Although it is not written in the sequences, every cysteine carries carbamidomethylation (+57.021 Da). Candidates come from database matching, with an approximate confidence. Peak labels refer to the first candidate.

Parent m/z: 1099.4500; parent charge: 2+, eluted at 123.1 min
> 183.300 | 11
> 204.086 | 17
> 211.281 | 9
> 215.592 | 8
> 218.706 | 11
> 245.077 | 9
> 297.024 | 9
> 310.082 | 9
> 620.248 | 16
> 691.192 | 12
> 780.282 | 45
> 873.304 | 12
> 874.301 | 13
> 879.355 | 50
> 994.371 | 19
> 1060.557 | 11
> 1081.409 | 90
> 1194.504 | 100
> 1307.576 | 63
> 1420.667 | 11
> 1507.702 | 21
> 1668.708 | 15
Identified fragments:
620.248,y6
780.282,y7
879.355,y8
994.371,y9
1081.409,y10
1194.504,y11
1307.576,y12
1420.667,y13
1507.702,y14
245.077,b2
691.192,b6
873.304,b8-H2O
874.301,b8-NH3
ID: DEDGNCSLIISDVCGDDDAK, very high
Mods: only the fixed ones | Formula: C85H136N24O40S2 | Calculated mass: 2196.8787 Da | Precursor error: +3.1 ppm | Cleavages seen: 10 of 19 | Protein: Myosin light chain kinase, smooth muscle (MYLK, Q15746) | Species: Homo sapiens | Observed mass: 2196.885 Da

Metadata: Sample source (organism): Homo sapiens. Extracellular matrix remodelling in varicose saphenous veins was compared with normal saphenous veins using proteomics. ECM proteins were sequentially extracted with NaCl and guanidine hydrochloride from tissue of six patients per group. Experimental condition: material: saphenous vein tissue; clinical group: varicose vein; extract: 0.5 M NaCl extract. Precursors were fragmented using HCD.